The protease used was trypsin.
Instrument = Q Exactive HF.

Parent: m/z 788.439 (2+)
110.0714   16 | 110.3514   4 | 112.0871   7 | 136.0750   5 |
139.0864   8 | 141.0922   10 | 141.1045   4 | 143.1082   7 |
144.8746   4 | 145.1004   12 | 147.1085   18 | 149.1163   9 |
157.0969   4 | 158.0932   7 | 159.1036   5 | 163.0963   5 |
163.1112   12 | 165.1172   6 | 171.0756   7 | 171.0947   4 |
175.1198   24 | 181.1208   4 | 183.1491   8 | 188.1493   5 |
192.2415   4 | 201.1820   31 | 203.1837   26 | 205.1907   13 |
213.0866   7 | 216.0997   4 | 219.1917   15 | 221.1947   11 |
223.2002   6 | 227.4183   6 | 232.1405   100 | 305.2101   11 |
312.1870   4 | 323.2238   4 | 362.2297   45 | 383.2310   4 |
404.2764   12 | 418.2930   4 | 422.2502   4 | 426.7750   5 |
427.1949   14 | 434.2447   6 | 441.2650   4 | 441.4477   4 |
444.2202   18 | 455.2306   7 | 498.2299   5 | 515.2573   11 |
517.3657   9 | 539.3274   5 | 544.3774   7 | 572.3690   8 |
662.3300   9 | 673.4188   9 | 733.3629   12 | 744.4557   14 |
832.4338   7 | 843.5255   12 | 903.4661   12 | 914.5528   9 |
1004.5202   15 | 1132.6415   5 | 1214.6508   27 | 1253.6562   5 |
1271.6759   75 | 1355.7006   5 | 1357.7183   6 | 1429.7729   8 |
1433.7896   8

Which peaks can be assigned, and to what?
112.0871: imm(R-NH3), 158.0932: y1-NH3, 175.1198: y1, 213.0866: internal PD, 232.1405: y2, 305.2101: intact tag, 362.2297: b1, 383.2310: internal PITA, 427.1949: y4-NH3, 444.2202: y4, 498.2299: y5-NH3, 515.2573: y5, 544.3774: a3, 572.3690: b3, 662.3300: y6, 673.4188: b4, 733.3629: y7, 744.4557: b5, 832.4338: y8, 843.5255: b6, 903.4661: y9, 914.5528: b7, 1004.5202: y10, 1214.6508: y12

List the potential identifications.
1) [iTRAQ8plex]-GPITAVAFAPDGR - 99%

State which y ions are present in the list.
y1, y2, y4, y5, y6, y7, y8, y9, y10 and y12.

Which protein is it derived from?
WD repeat-containing protein 7 (WDR7, A0A452DPG0), residues 1392 to 1404.